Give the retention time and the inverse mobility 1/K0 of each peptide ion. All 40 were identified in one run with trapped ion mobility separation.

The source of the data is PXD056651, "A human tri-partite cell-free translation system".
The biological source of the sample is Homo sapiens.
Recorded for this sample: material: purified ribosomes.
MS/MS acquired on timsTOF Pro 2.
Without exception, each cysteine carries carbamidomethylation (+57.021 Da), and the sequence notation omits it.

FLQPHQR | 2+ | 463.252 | 14.2 min | 0.813
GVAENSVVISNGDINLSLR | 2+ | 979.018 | 81.0 min | 1.140
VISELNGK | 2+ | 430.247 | 22.6 min | 0.751
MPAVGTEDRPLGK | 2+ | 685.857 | 35.9 min | 0.982
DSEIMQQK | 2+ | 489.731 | 17.8 min | 0.810
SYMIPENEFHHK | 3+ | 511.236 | 39.6 min | 0.756
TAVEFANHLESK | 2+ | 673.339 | 39.0 min | 0.973
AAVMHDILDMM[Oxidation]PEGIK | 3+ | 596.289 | 75.7 min | 0.806
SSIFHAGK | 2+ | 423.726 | 17.5 min | 0.757
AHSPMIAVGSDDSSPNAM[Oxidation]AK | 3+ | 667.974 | 36.1 min | 0.839
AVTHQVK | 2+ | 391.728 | 5.8 min | 0.743
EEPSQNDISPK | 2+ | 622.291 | 20.2 min | 0.886
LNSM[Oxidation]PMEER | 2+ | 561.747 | 19.7 min | 0.866
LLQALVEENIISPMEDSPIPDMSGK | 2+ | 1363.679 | 104.3 min | 1.354
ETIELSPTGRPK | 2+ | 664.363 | 34.5 min | 0.957
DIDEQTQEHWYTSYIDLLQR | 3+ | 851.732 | 98.8 min | 0.959
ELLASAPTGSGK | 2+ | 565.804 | 35.6 min | 0.878
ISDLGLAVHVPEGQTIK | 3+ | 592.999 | 70.0 min | 0.888
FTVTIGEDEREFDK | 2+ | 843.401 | 60.3 min | 1.101
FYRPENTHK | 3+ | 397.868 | 10.4 min | 0.699
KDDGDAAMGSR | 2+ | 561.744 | 8.9 min | 0.847
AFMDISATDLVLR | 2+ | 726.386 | 98.1 min | 1.007
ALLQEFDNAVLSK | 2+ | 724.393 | 84.7 min | 1.011
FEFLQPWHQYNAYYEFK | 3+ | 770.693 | 93.3 min | 0.964
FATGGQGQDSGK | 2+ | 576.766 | 10.8 min | 0.857
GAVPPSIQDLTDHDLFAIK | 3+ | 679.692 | 95.1 min | 0.855
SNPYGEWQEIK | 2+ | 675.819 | 55.6 min | 0.959
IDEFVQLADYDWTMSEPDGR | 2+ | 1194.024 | 102.8 min | 1.233
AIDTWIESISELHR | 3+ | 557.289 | 89.9 min | 0.821
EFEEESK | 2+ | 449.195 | 11.9 min | 0.779
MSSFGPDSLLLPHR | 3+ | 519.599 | 76.6 min | 0.783
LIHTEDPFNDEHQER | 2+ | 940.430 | 36.2 min | 1.103
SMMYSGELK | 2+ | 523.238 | 30.7 min | 0.843
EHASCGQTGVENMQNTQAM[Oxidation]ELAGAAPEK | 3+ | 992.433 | 46.2 min | 1.096
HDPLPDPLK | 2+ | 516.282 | 47.4 min | 0.827
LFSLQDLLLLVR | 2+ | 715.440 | 105.9 min | 0.983
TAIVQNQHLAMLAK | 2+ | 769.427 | 52.1 min | 1.091
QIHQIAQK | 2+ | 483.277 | 9.6 min | 0.811
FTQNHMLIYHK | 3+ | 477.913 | 30.9 min | 0.757
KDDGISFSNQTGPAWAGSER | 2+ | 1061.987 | 57.1 min | 1.213